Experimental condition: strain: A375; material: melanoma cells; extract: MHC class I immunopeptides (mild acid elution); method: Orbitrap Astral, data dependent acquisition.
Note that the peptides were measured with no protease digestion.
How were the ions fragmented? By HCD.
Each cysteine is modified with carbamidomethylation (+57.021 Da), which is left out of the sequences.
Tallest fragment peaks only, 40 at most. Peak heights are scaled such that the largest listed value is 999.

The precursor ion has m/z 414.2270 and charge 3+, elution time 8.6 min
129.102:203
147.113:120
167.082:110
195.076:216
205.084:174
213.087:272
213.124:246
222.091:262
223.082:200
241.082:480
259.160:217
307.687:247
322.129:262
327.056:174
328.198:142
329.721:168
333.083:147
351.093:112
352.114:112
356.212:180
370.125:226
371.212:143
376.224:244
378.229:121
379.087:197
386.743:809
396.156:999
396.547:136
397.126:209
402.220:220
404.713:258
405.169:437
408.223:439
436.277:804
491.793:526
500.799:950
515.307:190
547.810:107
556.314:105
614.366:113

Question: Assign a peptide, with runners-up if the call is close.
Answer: (pyro)-QEEVNINRKK (confident)

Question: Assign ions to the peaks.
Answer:
y1-H2O 129.10
y1 147.11
a2 213.09
b2 241.08
y5^2+ 329.72
b3-H2O 352.11
b3 370.13
y6-NH3^2+ 378.23
y6^2+ 386.74
precursor-H2O^3+ 408.22
y7^2+ 436.28
y8-H2O^2+ 491.79
y8^2+ 500.80
y9-H2O^2+ 556.31

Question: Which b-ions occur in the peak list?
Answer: b2 and b3.

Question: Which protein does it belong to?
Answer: Septin-9 (SEPTIN9, Q9UHD8), residues 392 to 401.